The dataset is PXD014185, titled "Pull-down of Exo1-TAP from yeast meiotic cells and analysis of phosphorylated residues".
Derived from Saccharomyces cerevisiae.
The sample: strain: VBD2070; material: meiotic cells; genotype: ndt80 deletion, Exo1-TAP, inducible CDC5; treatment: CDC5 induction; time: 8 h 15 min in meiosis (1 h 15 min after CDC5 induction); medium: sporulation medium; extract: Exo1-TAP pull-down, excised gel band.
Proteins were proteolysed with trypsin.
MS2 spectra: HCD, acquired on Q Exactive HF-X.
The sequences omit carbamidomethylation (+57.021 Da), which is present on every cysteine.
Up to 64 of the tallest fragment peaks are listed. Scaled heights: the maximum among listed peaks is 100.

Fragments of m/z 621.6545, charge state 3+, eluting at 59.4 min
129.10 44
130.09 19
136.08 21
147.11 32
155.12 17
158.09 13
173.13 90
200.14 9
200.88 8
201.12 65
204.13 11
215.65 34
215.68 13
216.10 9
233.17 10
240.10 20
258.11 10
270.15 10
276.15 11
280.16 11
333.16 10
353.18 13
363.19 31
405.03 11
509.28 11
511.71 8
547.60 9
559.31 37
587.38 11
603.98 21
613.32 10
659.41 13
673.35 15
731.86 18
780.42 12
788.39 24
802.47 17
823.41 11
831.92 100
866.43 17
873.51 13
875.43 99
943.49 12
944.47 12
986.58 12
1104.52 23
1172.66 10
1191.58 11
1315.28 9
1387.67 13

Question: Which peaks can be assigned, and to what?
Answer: 147.11 y1 +K; 276.15 y2 +E; 363.19 y3 +S; 559.31 y5 +PV; 280.16 y5^2+; 673.35 y6 +N; 731.86 y12^2+; 788.39 y13^2+ +I; 831.92 y14^2+ +S; 875.43 y15^2+ +S; 201.12 b2 +LS; 129.10 y1-H2O; 130.09 y1-NH3; 823.41 y14-NH3^2+; 866.43 y15-H2O^2+; 270.15 b3-H2O; 173.13 a2

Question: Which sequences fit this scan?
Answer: LSSIIRDFEENPVSEK
Assignment confidence: firm

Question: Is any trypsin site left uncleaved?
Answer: The sequence shows 1: after R6.

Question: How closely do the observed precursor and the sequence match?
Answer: The theoretical value, m/z 621.6547, yields a relative error of -0.3 ppm.

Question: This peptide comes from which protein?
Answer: Carnitine O-acetyltransferase YAT2 (YAT2, P40017), residues 64 to 79.

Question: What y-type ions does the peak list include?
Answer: y1, y2, y3, y5, y6, y12, y13, y14 and y15.